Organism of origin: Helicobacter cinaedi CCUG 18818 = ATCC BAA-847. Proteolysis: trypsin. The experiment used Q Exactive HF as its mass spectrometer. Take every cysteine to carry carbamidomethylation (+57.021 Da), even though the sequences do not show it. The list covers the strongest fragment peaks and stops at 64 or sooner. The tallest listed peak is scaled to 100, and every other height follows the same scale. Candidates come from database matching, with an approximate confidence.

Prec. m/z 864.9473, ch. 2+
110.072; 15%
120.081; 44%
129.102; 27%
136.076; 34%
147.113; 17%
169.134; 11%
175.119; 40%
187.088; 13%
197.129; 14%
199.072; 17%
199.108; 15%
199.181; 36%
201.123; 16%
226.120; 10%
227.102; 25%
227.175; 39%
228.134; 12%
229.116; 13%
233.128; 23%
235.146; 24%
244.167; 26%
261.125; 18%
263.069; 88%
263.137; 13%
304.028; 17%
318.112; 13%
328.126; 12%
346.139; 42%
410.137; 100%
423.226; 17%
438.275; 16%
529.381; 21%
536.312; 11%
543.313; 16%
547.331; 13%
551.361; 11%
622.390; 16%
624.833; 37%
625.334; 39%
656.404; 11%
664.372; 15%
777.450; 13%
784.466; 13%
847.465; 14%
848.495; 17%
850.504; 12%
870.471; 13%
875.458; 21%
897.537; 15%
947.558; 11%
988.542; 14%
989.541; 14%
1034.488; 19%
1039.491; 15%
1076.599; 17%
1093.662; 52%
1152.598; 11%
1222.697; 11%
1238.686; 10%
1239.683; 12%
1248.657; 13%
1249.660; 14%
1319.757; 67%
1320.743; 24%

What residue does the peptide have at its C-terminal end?
Lysine, written K.

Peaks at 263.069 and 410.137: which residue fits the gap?
The separation is 147.068, consistent with phenylalanine (F) at residue mass 147.068.

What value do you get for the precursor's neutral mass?
From (m/z − 1.00728) × 2 we get 1727.880 Da.

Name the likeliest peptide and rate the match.
M(ox)DFPEPVIQIAVEPK
Probability correct: 0.99

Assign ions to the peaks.
- y1, 147.113
- y2, 244.167
- y5, 543.313
- y6, 656.404
- y8, 897.537
- y10, 1093.662
- y10^2, 547.331
- y11, 1222.697
- y12, 1319.757
- b2, 263.069
- b3, 410.137
- y1-H2O, 129.102
- b2-CH4SO, 199.072
- b3-CH4SO, 346.139
- int PEPV, 423.226
- int PVIQIA, 622.390
- imm F, 120.081

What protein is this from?
Elongation factor G (fusA, A0AAI8MNR2), residues 401 to 415.

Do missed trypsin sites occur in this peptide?
The peptide contains none.

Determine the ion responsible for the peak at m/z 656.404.
m/z 656.404 corresponds to y6, i.e. the last 6 residues (IAVEPK), charge 1+.

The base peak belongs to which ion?
m/z 410.137 = b3; the first 3 residues (MDF), charge 1+.